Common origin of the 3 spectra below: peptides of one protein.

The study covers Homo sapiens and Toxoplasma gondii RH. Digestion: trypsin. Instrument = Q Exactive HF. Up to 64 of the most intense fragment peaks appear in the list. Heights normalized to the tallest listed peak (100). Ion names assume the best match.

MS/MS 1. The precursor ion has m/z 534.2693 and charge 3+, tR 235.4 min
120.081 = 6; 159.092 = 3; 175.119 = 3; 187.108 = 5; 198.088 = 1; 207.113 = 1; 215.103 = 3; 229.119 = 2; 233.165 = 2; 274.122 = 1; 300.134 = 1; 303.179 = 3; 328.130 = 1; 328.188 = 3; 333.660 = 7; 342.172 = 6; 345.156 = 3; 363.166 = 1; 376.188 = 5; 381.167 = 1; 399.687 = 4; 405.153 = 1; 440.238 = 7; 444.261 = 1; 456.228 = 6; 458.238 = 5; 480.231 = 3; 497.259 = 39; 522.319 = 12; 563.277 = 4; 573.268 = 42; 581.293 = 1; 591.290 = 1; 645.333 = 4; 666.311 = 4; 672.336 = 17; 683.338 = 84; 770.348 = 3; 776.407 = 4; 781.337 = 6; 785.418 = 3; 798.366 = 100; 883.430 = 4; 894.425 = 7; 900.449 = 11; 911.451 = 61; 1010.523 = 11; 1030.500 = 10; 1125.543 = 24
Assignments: 175.119 = y1 +R, 303.179 = y2 +Q, 440.238 = y3 +H, 497.259 = y4 +G, 683.338 = y5 +W, 342.172 = y5^2, 798.366 = y6 +D, 399.687 = y6^2, 911.451 = y7 +L, 456.228 = y7^2, 1010.523 = y8 +V, 1125.543 = y9 +D, 563.277 = y9^2, 363.166 = b3 +QSF, 480.231 = y4-17, 666.311 = y5-17, 333.660 = y5-17^2, 781.337 = y6-17, 894.425 = y7-17, 198.088 = b2-18, 345.156 = b3-18, 458.238 = b4-18, 573.268 = b5-18, 672.336 = b6-18, 785.418 = b7-18, 900.449 = b8-18, 187.108 = int DV-28, 215.103 = int DV, 229.119 = int LD, 328.188 = int LDV, 376.188 = int FLD, 381.167 = int WGH, 120.081 = immonium F, 159.092 = immonium W
Proposed sequence: QSFLDVLDWGHQR [almost certain]

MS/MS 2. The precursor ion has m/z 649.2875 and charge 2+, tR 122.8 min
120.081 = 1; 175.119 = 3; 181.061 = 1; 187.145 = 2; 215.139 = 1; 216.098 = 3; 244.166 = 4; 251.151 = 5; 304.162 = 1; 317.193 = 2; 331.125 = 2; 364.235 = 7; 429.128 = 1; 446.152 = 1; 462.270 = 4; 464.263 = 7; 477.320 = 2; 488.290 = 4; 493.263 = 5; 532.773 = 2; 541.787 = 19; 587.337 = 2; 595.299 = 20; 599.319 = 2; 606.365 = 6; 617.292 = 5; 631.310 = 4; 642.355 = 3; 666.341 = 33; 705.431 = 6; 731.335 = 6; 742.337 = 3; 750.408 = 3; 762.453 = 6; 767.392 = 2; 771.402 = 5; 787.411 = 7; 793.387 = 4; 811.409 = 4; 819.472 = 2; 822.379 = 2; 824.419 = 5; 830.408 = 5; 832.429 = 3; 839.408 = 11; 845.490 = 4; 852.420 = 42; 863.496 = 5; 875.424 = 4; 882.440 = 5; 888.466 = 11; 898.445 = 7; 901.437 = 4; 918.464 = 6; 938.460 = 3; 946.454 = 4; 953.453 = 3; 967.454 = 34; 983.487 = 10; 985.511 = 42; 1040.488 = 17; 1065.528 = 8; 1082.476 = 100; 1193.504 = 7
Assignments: 175.119 = y1 +R, 317.193 = y3 +AA, 464.263 = y4 +F, 595.299 = y5 +M, 666.341 = y6 +A, 852.420 = y7 +W, 967.454 = y8 +D, 1082.476 = y9 +D, 216.098 = b2 +SQ, 331.125 = b3 +D, 446.152 = b4 +D, 1193.504 = y10-17, 429.128 = b4-17, 120.081 = immonium F
Proposed sequence: SQDDWAMFAAR [almost certain]
Probable second peptide in the scan: LHIIEVGTPPTGNQPFPK (3+), giving 244.166 = y2, 251.151 = b2, 364.235 = b3, 477.320 = b4, 488.290 = y4, 606.365 = b5, 705.431 = b6, 762.453 = b7, 787.411 = y7, 863.496 = b8, 985.511 = y9

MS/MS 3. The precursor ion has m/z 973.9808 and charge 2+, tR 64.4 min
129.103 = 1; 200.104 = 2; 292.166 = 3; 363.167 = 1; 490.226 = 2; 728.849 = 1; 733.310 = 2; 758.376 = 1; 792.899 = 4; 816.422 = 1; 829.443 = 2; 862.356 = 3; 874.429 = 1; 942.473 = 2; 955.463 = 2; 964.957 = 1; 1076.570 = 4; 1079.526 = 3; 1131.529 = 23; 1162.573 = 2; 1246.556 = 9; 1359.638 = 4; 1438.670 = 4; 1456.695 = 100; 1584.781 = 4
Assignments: 490.226 = y4, 733.310 = y6 +QD, 862.356 = y7 +E, 1131.529 = y10 +GVI, 1246.556 = y11 +D, 1359.638 = y12 +I, 1456.695 = y13 +P, 728.849 = y13^2, 1584.781 = y14 +K, 792.899 = y14^2, 874.429 = y15^2 +Y, 200.104 = b2 +AQ, 363.167 = b3 +Y, 816.422 = b7, 1438.670 = y13-18, 292.166 = int YK
Proposed sequence: AQYKPIDGVIEQDEEGR [almost certain]

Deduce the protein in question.
Translocation protein SEC62 (BN1205_014210, A0A0F7UQZ1, Toxoplasma gondii).

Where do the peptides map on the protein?
AQYKPIDGVIEQDEEGR (93-109), SQDDWAMFAAR (230-240), QSFLDVLDWGHQR (269-281).

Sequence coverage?
41 of 390 residues (11%).